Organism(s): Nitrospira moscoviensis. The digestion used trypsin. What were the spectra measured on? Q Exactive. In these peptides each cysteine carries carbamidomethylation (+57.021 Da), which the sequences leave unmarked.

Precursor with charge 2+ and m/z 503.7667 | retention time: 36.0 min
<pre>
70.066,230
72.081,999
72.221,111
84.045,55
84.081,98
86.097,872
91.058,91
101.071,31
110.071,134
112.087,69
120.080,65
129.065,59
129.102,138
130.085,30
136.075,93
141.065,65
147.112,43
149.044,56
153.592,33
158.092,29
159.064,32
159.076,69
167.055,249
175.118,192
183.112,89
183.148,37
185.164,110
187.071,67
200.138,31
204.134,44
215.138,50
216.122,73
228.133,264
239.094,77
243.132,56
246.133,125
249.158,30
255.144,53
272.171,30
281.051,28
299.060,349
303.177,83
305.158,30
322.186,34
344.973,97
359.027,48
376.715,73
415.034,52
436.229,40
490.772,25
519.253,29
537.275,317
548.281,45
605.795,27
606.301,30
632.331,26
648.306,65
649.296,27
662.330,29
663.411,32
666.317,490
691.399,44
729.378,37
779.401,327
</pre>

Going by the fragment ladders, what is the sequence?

Precursor m/z 503.7667 at 2+ works out to 1005.519 Da neutral mass.

y ladder from the C-terminus, baseline water + proton = 19.018:
y1 175.118: +156.100 = R
y2 322.186: +147.068 = F
y3 436.229: +114.043 = N
y4 537.275: +101.046 = T
y5 666.317: +129.042 = E
y6 779.401: +113.084 = L/I
The last y ion falls 227.13 short of MH+, which corresponds to a gap (could be A + R, or L/I + N, or Q + V, in either order)

From a start of one proton (1.007), the b ions read from the N-terminal end:
b? 129.065: +128.058 = a gap (could be Q, or A + G, in either order)
b? 228.133: +99.068 = V

That gives {128.058}VLETNFR; these steps do not settle the rest. Mass does not tell L from I, so L stands for either.

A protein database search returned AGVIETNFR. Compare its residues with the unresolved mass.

128.058: AG, 128.059 by calculation
Its calculated mass is 1005.524 Da, and the precursor gives 1005.519.

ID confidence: very high, 99%
Peak labels:
72.081 → immonium V
84.045 → immonium E-H2O
86.097 → immonium L/I
101.071 → a2
112.087 → immonium R-NH3
120.080 → immonium F
129.065 → b2
158.092 → y1-NH3
175.118 → y1
200.138 → a3
215.138 → internal IE-CO
228.133 → b3
243.132 → internal IE
305.158 → y2-NH3
322.186 → y2
436.229 → y3
537.275 → y4
648.306 → y5-H2O
649.296 → y5-NH3
666.317 → y5
779.401 → y6